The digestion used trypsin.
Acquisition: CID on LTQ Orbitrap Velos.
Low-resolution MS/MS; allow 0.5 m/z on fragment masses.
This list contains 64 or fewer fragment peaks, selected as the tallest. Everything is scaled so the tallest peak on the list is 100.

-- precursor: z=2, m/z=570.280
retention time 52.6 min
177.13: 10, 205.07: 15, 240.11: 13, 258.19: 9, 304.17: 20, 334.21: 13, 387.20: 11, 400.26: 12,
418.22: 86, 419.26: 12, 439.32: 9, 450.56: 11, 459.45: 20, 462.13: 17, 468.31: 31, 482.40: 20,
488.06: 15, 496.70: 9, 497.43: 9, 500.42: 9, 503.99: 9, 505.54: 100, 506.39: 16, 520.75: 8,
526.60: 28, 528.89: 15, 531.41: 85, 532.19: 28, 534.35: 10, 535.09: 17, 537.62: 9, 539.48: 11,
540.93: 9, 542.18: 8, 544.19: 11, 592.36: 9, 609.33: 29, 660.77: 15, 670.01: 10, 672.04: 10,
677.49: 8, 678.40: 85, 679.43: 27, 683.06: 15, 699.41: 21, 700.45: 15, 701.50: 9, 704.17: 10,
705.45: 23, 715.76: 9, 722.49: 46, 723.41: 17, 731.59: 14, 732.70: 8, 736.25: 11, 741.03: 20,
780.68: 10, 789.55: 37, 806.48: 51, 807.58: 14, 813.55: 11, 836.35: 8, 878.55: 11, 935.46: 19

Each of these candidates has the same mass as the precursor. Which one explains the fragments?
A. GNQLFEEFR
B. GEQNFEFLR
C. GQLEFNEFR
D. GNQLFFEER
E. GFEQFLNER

Candidate E. Matched fragment ions of the b and y series: 1 for A, 2 for B, 1 for C, 3 for D and 14 for E.

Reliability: very strong, 99%
Assigned peaks: 304.17 y2 +ER, 418.22 y3 +N, 531.41 y4 +L, 678.40 y5 +F, 806.48 y6 +Q, 935.46 y7 +E, 468.31 y7++, 205.07 b2 +GF, 334.21 b3 +E, 609.33 b5 +QF, 722.49 b6 +L, 836.35 b7 +N, 400.26 y3-H2O, 177.13 a2, 419.26 y3 iso1, 679.43 y5 iso1, 723.41 b6 iso1, 807.58 y6 iso1